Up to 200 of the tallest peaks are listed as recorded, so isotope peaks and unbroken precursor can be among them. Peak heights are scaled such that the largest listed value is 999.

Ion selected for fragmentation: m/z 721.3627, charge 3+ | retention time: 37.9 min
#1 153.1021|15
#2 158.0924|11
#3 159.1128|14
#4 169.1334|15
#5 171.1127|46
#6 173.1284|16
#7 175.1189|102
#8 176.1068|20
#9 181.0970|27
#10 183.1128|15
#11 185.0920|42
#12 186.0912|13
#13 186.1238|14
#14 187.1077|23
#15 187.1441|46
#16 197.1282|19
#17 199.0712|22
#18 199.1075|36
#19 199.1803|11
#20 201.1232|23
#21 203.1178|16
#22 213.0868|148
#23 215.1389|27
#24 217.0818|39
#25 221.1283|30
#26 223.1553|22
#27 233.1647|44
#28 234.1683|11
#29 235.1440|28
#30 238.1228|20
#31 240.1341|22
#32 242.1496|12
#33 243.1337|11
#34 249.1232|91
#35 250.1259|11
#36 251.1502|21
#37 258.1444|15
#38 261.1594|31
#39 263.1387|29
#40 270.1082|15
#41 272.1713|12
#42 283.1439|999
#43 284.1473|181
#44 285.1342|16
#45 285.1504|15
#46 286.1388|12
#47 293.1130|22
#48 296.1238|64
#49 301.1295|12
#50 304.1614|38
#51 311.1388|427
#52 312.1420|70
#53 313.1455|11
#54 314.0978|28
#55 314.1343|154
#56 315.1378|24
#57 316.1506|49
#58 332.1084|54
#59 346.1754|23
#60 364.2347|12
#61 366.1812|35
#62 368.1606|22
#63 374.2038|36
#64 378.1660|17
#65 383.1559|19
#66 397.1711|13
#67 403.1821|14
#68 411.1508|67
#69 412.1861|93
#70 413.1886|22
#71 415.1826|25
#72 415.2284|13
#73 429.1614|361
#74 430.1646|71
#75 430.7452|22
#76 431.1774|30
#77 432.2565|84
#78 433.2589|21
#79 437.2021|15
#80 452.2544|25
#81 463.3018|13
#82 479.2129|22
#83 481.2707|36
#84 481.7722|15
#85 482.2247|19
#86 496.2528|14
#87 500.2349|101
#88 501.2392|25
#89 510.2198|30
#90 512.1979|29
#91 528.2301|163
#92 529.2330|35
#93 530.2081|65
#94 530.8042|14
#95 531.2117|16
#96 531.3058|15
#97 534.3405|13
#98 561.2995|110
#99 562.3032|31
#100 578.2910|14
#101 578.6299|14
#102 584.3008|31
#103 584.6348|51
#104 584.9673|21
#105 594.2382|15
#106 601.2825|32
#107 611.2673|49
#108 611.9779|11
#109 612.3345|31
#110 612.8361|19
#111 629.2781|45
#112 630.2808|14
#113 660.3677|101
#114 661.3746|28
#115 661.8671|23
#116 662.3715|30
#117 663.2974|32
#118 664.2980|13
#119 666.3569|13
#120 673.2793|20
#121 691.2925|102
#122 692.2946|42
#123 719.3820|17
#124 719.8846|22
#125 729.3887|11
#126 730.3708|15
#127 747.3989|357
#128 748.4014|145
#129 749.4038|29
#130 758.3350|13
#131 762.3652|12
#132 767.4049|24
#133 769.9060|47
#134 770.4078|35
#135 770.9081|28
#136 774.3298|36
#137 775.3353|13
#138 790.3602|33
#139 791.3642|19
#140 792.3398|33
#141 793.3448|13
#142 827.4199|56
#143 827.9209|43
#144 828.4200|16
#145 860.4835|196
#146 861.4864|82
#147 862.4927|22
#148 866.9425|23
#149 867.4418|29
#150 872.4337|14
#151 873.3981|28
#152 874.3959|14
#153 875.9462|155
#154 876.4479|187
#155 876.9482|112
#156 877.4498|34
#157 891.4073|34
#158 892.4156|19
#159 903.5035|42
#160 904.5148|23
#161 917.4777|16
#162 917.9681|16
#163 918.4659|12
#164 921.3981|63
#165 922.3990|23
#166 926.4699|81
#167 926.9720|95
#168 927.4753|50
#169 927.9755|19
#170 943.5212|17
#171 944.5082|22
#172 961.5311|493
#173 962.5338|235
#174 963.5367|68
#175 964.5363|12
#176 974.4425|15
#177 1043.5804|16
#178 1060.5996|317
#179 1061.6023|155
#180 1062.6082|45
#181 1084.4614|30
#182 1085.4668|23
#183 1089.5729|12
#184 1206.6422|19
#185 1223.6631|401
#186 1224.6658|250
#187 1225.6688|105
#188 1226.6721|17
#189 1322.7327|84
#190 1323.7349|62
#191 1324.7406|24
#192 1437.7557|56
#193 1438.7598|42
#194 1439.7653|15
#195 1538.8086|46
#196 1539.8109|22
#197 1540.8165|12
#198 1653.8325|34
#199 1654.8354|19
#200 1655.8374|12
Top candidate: YFTPDTDVYVTLSVEKER [99%]
Modified residues: none
Calculated monoisotopic mass: 2161.0579 Da
Precursor mass error: +3.9 ppm
Backbone bonds with an ion: 16 of 17
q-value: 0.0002
Source protein: Ribosome hibernation promoting factor (raiA, C7G8P2)
Position in protein: 30-47
Protein's organism: Roseburia intestinalis
Residues the ladder does not order: Y1-F2
Peak identities: y1-NH3 (158.09); internal-SV-CO (159.11); internal-TP-CO (171.11); internal-VT-CO (173.13); y1 (175.12); internal-TP-H2O (181.10); internal-VT-H2O (183.11); internal-PD-CO (185.09); internal-SV (187.11); internal-TL-CO (187.14); internal-TL-H2O (197.13); internal-DT-H2O (199.07); internal-TP (199.11); internal-VT (201.12); internal-PD (213.09); internal-TL (215.14); internal-DT (217.08); internal-FT-CO (221.13); internal-VY-CO (235.14); internal-EK-H2O (240.13); internal-FT (249.12); internal-FT 13C (250.13); internal-EK (258.14); internal-VY (263.14); a2 (283.14); a2 13C (284.15); a2 13C2 (285.15); internal-TPD-H2O (296.12); y2 (304.16); b2 (311.14); b2 13C (312.14); b2 13C2 (313.15); internal-DTD-H2O (314.10); internal-TPD (314.13); internal-TPD 13C (315.14); internal-TDV (316.15); internal-DTD (332.11); internal-FTP (346.18); y6++ (374.20); internal-DVY (378.17); b3 (412.19); b3 13C (413.19); internal-TPDT (415.18); y3-NH3 (415.23); internal-PDTD (429.16); internal-PDTD 13C (430.16); y7++ (430.75); internal-DTDV (431.18); y3 (432.26); y3 13C (433.26); internal-TDVY (479.21); y8++ (481.27); y8++ 13C (481.77); internal-PDTDV (528.23); internal-PDTDV 13C (529.23); y9++ (530.80); y9++ 13C (531.31); y4 (561.30); y4 13C (562.30); y15+++ (584.30); y15+++ 13C (584.63); y15+++ 13C2 (584.97); y10++ (612.33); y10++ 13C (612.84); y5 (660.37); y5 13C (661.37); y11++ (661.87); y11++ 13C (662.37); internal-PDTDVY (691.29); internal-PDTDVY 13C (692.29); y12++ (719.38); y12++ 13C (719.88); y6-H2O (729.39); y6-NH3 (730.37); y6 (747.40); y6 13C (748.40); y6 13C2 (749.40); y13++ (769.91); y13++ 13C (770.41); y13++ 13C2 (770.91); y14++ (827.42); y14++ 13C (827.92); y14++ 13C2 (828.42); y7 (860.48); y7 13C (861.49); y7 13C2 (862.49); y15-H2O++ (866.94); y15-H2O++ 13C (867.44); y15++ (875.95); y15++ 13C (876.45); y15++ 13C2 (876.95); y15++ 13C3 (877.45); b8-H2O (921.40); b8-H2O 13C (922.40); y16++ (926.47); y16++ 13C (926.97); y16++ 13C2 (927.48); y16++ 13C3 (927.98); y8-H2O (943.52); y8-NH3 (944.51); y8 (961.53); y8 13C (962.53); y8 13C2 (963.54); y8 13C3 (964.54); y9-NH3 (1043.58); y9 (1060.60); y9 13C (1061.60); y9 13C2 (1062.61); b9-H2O (1084.46); b9-H2O 13C (1085.47); y10-NH3 (1206.64); y10 (1223.66); y10 13C (1224.67); y10 13C2 (1225.67); y10 13C3 (1226.67); y11 (1322.73); y11 13C (1323.73); y11 13C2 (1324.74); y12 (1437.76); y12 13C (1438.76); y12 13C2 (1439.77); y13 (1538.81); y13 13C (1539.81); y13 13C2 (1540.82); y14 (1653.83); y14 13C (1654.84); y14 13C2 (1655.84)

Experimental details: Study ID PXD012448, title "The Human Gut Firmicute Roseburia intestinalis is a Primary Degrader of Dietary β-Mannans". The material is from Roseburia intestinalis L1-82. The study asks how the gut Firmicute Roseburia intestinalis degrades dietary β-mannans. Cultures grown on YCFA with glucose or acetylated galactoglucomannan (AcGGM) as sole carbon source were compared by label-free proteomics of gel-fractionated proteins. Sample details: strain: L1-82; genome: PRJNA30005; medium: YCFA with 0.5% acetylated galactoglucomannan; time: mid-exponential phase. Digestion: trypsin. Fragment spectra were generated by HCD and measured on Q Exactive.